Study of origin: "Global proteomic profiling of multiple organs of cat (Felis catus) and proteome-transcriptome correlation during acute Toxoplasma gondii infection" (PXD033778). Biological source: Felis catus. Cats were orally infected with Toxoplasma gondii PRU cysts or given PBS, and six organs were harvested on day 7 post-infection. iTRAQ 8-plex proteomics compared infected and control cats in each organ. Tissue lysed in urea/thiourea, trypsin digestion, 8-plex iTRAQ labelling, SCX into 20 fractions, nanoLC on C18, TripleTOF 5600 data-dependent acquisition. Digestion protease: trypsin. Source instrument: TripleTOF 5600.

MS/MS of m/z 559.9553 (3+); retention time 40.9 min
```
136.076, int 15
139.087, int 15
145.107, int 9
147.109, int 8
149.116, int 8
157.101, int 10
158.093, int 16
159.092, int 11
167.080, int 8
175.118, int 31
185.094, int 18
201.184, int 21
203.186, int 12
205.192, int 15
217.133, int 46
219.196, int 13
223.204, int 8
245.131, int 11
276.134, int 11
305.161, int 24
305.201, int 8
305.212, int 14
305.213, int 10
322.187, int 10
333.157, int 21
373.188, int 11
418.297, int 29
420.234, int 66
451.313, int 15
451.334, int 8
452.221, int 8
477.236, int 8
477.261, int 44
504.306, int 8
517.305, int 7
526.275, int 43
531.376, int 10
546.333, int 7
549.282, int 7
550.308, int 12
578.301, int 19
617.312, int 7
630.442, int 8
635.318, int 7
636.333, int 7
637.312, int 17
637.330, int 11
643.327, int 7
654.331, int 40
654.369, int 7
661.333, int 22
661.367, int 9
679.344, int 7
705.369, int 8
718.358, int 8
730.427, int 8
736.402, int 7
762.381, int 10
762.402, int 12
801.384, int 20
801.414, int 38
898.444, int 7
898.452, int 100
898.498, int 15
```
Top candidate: [iTRAQ8plex]-DGTTTPFQGFFR
How sure: high, 99%
PTMs: an iTRAQ 8-plex tag on the N-terminus; Formula: C70[13C]7H112N19[15N]O22; Precursor mass error: -1.5 ppm; Intensity explained: 52%; Bonds covered: 10 of 11; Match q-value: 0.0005; From protein: Cadherin domain-containing protein (CDHR2, A0ABI7ZII5); Location: 1006-1017; Neutral mass: 1676.844 Da; Order not shown by the fragments: G9-F10
Interpreted peaks: 158.093 is y1-NH3, 175.118 is y1, 276.134 is int FQ, 305.161 is y2-NH3, 305.212 is whole tag, 322.187 is y2, 373.188 is int PFQ, 420.234 is b1, 452.221 is y3-NH3, 477.261 is b2, 526.275 is y4, 550.308 is a3, 578.301 is b3, 637.312 is y5-NH3, 654.331 is y5, 661.333 is b4-H2O, 679.344 is b4, 762.402 is b5-H2O, 801.414 is y6, 898.452 is y7